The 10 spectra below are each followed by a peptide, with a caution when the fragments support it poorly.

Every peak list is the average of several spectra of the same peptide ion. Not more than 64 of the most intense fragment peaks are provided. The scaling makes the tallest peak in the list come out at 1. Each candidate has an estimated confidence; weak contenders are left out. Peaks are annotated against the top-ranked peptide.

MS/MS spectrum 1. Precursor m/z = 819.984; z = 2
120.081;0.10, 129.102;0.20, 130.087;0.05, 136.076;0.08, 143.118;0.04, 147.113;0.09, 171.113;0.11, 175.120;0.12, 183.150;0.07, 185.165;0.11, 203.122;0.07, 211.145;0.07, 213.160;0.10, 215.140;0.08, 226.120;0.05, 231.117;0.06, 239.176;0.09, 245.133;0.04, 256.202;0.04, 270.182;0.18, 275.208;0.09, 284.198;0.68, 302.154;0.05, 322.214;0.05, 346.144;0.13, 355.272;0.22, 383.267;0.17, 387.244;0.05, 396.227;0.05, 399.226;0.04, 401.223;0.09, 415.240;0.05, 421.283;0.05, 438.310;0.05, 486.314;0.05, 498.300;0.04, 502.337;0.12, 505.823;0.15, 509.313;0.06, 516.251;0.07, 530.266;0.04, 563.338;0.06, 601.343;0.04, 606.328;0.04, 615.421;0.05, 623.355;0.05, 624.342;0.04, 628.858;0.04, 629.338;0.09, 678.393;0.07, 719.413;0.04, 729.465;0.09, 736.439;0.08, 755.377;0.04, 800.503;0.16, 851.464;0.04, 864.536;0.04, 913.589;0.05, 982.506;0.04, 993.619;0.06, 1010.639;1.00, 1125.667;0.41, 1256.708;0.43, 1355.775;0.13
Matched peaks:
  147.113 y1
  275.208 y2
  502.337 y4
  615.421 y5
  729.465 y6
  800.503 y7
  913.589 y8
  1010.639 y9
  505.823 y9^2+
  1125.667 y10
  563.338 y10^2+
  1256.708 y11
  628.858 y11^2+
  1355.775 y12
  678.393 y12^2+
  171.113 b2
  284.198 b3
  383.267 b4
  629.338 b6
  129.102 y1-18
  130.087 y1-17
  993.619 y9-17
  143.118 a2
  256.202 a3
  355.272 a4
  601.343 a6
  183.150 int(PI-28)
  185.165 int(IV-28)
  203.122 int(VM-28)
  211.145 int(PI)
  213.160 int(IV)
  231.117 int(VM)
  270.182 int(GIV)
  346.144 int(VMD)
  396.227 int(PIAN)
  401.223 int(GIVM)
  509.313 int(PIANI)
  623.355 int(PIANIN)
Proposed sequence: LGIVMDPIANINIKK (confident)

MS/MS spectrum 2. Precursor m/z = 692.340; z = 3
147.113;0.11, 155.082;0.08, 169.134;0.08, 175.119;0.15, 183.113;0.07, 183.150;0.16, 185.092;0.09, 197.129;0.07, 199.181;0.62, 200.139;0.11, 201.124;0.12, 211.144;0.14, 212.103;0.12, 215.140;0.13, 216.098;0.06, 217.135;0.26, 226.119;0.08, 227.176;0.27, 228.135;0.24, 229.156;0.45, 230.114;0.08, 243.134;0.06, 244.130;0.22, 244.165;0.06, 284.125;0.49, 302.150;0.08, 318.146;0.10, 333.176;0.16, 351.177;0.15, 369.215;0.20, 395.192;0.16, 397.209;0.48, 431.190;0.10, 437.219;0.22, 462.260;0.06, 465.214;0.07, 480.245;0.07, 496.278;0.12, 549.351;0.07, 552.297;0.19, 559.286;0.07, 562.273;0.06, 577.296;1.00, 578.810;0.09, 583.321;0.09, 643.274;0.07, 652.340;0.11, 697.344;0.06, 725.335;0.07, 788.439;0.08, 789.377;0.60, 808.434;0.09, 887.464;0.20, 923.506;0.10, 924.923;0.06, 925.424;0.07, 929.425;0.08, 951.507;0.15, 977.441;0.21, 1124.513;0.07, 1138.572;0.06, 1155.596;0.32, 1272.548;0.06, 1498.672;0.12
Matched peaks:
  147.113 y1
  333.176 y3
  480.245 y4
  577.296 y5
  789.377 y7
  395.192 y7^2+
  977.441 y9
  1124.513 y10
  924.923 y16^2+
  227.176 b2
  788.439 b7
  951.507 b8
  1155.596 b10
  559.286 y5-18
  1138.572 b10-17
  199.181 a2
  923.506 a8
  302.150 int(PFG)
  351.177 int(VNH)
  431.190 int(PFGE)
  643.274 int(PDPFGE)
  925.424 y16^2+ 13C
Proposed sequence: LIVNHPNYFGMPDPFGEK (confident)

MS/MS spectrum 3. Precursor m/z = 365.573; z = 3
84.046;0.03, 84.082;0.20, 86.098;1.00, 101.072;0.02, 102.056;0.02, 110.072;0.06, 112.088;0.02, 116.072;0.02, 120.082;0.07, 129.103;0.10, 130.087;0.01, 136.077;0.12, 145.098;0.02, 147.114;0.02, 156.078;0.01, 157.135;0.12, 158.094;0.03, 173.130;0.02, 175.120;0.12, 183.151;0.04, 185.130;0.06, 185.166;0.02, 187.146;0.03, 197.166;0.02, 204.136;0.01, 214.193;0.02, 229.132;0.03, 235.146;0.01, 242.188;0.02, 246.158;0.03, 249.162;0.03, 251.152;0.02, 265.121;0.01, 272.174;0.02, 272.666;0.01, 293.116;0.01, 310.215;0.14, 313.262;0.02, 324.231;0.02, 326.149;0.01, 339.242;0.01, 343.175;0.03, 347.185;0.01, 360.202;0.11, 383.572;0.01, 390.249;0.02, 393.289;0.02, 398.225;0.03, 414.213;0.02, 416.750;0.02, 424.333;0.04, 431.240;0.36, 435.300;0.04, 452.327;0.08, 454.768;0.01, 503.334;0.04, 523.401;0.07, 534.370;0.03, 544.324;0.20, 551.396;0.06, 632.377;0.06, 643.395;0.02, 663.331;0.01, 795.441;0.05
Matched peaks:
  175.120 y1
  246.158 y2
  360.202 y3
  431.240 y4
  544.324 y5
  272.666 y5^2+
  643.395 y6
  242.188 b2
  339.242 b3
  452.327 b4
  551.396 b5
  158.094 y1-17
  229.132 y2-17
  343.175 y3-17
  414.213 y4-17
  435.300 b4-17
  534.370 b5-17
  324.231 b6-17^2+
  214.193 a2
  424.333 a4
  523.401 a5
  157.135 int(IA-28)
  185.130 int(IA)
  310.215 int(PLV)
  84.082 imm. K-17
  86.098 imm. L/I
  112.088 imm. R-17
Proposed sequence: KIPLVIANAR (confident)

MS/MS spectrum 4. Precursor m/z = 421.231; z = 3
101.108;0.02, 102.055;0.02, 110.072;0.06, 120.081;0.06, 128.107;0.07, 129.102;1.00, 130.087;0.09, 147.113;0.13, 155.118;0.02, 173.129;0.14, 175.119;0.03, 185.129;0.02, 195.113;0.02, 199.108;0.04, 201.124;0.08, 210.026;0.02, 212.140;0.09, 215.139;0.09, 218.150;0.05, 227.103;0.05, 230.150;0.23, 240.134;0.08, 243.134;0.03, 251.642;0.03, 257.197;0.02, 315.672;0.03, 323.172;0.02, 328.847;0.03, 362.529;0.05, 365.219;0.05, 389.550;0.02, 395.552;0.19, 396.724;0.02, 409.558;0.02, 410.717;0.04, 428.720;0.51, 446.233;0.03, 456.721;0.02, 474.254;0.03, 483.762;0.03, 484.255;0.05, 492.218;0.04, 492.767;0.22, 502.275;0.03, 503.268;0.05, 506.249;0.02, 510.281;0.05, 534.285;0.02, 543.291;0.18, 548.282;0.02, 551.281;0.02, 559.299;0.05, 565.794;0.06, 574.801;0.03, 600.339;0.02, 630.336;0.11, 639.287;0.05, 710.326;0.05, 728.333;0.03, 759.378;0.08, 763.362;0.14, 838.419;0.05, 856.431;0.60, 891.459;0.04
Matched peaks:
  147.113 y1
  551.281 y4
  763.362 y6
  891.459 y7
  446.233 y7^2+
  510.281 y8^2+
  574.801 y9^2+
  243.134 b2
  129.102 y1-18
  130.087 y1-17
  565.794 y9-18^2+
  215.139 a2
  101.108 imm. K
  102.055 imm. E
  120.081 imm. F
Proposed sequence: LEKKPDEFQK (fairly confident)

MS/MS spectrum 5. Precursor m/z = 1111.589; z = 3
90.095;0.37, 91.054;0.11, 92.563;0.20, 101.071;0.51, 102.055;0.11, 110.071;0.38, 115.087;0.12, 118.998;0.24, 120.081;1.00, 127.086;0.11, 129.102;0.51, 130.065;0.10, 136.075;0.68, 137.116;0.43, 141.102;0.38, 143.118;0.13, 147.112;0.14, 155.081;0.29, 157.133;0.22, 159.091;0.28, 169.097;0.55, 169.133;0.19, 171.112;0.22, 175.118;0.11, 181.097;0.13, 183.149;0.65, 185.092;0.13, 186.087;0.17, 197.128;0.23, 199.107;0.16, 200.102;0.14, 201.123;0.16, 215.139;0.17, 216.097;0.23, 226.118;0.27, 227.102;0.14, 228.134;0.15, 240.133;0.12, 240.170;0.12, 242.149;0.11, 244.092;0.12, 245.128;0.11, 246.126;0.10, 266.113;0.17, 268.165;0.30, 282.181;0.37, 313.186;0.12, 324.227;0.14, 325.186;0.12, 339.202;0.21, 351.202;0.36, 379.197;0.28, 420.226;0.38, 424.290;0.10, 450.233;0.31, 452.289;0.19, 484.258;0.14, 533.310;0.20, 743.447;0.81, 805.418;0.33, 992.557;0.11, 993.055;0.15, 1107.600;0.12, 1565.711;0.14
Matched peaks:
  147.112 y1
  420.226 y3
  533.310 y4
  743.447 y6
  992.557 y18^2+
  313.186 b3
  129.102 y1-18
  450.233 b5-17
  157.133 a2
  268.165 int(GPI)
  282.181 int(PIA)
  324.227 int(PLL)
  339.202 int(GPIA)
  484.258 int(PLLC(+57.02))
  101.071 imm. Q
  110.071 imm. H
  120.081 imm. F
  136.075 imm. Y
  993.055 y18^2+ 13C
Proposed sequence: LAQGPIALYCGFDPTADSLHLGHLVPLLC(+57.02)LK (tentative)

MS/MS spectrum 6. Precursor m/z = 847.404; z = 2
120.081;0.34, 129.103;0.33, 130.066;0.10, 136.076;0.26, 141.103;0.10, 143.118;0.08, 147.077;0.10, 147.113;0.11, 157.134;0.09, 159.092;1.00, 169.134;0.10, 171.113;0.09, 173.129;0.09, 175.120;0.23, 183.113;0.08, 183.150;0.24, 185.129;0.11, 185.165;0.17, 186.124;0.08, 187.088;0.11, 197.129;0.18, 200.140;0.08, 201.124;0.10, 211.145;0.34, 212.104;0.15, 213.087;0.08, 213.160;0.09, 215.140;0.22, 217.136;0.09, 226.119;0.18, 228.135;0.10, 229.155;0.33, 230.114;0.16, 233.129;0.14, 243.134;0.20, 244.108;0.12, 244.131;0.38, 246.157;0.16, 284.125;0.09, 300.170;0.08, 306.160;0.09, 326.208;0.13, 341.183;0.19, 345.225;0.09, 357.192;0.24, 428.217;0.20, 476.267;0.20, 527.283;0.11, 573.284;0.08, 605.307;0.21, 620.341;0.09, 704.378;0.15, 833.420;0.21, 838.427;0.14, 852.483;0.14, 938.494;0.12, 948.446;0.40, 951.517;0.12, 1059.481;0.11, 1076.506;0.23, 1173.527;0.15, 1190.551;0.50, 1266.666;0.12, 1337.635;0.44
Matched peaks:
  175.120 y1
  246.157 y2
  345.225 y3
  476.267 y4
  605.307 y5
  704.378 y6
  833.420 y7
  948.446 y8
  1076.506 y9
  1190.551 y10
  171.113 b2
  357.192 b3
  1059.481 y9-17
  1173.527 y10-17
  143.118 a2
  244.108 int(GW)
  120.081 imm. F
  159.092 imm. W
Proposed sequence: LGWFNQDEVEMVAR (confident)

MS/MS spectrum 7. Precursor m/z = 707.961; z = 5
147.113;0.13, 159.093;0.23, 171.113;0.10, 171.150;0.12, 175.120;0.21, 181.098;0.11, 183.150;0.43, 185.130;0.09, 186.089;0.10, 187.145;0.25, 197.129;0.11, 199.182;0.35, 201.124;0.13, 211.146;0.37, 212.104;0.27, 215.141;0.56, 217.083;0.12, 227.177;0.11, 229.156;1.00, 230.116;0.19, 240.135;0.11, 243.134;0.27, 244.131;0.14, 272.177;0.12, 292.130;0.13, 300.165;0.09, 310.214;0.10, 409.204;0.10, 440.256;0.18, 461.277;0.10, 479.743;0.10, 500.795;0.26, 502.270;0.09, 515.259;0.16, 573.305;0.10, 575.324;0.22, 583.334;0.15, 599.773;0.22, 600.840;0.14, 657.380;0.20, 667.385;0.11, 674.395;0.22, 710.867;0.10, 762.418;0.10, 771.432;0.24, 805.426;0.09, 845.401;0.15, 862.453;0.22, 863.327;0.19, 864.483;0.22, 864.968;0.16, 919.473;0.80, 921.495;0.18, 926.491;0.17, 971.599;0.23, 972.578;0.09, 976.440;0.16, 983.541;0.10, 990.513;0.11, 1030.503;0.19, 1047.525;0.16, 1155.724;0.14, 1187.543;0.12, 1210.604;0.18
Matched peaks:
  175.120 y1
  500.795 y8^2+
  600.840 y10^2+
  657.380 y11^2+
  771.432 y13^2+
  864.483 y14^2+
  921.495 y15^2+
  1047.525 y17^2+
  243.134 b2
  845.401 b7
  479.743 b8^2+
  983.541 y8-17
  762.418 y13-18^2+
  215.141 a2
  440.256 int(PIQT)
  159.093 imm. W
Proposed sequence: LEVNHDHLLEELDHNWEVLAEPIQTVMRR (fairly confident)

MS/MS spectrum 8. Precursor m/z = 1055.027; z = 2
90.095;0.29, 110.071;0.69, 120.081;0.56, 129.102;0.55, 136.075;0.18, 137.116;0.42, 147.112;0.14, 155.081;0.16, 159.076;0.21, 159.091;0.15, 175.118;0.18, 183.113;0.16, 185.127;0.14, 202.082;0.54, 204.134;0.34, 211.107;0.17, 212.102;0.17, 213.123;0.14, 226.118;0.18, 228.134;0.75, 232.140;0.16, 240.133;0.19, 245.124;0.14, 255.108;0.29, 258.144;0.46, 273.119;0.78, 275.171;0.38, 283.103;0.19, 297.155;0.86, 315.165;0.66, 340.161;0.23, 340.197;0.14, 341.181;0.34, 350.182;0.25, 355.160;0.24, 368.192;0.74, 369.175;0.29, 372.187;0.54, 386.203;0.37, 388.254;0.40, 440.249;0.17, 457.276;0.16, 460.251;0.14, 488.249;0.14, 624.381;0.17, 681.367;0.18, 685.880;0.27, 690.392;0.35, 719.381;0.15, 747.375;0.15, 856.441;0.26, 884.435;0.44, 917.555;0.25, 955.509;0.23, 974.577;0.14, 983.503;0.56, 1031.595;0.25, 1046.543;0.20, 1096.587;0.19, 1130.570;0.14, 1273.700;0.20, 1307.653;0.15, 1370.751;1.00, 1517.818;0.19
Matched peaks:
  175.118 y1
  232.140 y2
  460.251 y4
  1046.543 y9
  1307.653 y11
  226.118 b2-17
  120.081 imm. F
Proposed sequence: KNSETLENFSEKLEVEGR (fairly confident)

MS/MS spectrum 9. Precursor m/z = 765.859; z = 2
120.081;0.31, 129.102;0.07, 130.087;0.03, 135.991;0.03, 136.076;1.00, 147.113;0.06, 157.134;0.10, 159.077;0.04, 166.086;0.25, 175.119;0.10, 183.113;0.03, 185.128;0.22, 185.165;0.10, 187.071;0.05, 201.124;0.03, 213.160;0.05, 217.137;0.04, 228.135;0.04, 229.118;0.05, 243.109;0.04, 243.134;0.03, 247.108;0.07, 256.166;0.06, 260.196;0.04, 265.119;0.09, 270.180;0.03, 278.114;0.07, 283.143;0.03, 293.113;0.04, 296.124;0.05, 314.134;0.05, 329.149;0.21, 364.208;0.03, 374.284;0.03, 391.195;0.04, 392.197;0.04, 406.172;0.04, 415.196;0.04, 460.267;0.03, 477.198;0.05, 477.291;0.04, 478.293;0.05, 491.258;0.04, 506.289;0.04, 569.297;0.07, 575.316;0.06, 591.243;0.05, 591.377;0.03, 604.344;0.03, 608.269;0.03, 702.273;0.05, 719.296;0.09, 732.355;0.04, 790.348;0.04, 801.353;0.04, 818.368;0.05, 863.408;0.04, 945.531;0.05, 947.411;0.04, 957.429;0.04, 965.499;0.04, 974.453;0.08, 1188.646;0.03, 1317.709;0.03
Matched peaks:
  166.086 y1
  329.149 y2
  185.128 b2
  256.166 b3
  569.297 b6
  732.355 b7
  974.453 b9
  957.429 b9-17
  157.134 a2
  201.124 int(VE-28)
  228.135 int(QV)
  229.118 int(VE)
  243.109 int(NQ)
  265.119 int(EY-28)
  278.114 int(YN)
  293.113 int(EY)
  296.124 int(PSE-18)
  314.134 int(PSE)
  406.172 int(YNQ)
  477.198 int(PSEY)
  591.243 int(PSEYN)
  719.296 int(PSEYNQ)
  120.081 imm. F
  136.076 imm. Y
Proposed sequence: LAAPSEYNQVEYF (confident)

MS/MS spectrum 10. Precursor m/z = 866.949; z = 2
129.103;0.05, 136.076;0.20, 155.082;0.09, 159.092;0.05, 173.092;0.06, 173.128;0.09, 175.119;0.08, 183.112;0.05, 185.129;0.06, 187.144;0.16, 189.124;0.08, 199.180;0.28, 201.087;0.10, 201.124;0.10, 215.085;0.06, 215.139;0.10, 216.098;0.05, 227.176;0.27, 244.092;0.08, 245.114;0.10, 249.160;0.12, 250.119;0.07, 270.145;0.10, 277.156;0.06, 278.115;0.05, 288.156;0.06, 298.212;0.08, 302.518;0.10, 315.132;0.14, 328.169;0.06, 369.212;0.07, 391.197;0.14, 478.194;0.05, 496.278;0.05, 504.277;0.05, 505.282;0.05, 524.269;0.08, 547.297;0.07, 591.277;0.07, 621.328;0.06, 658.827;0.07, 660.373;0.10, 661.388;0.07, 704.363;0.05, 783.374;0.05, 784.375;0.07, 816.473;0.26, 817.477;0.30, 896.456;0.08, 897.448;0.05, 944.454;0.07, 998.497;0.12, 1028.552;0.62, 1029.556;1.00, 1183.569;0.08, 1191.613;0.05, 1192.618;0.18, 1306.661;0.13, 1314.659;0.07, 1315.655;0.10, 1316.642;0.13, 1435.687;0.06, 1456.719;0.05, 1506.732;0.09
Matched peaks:
  391.197 y4
  547.297 y5
  816.473 y8
  1028.552 y10
  1191.613 y11
  1435.687 y13
  1506.732 y14
  227.176 b2
  298.212 b3
  524.269 b5-18
  199.180 a2
  136.076 imm. Y
Proposed sequence: LLAEN(+0.98)YPDGVLRPGFA (confident)

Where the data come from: In terms of species, the sample is from Escherichia coli. Fragmentation was carried out by HCD.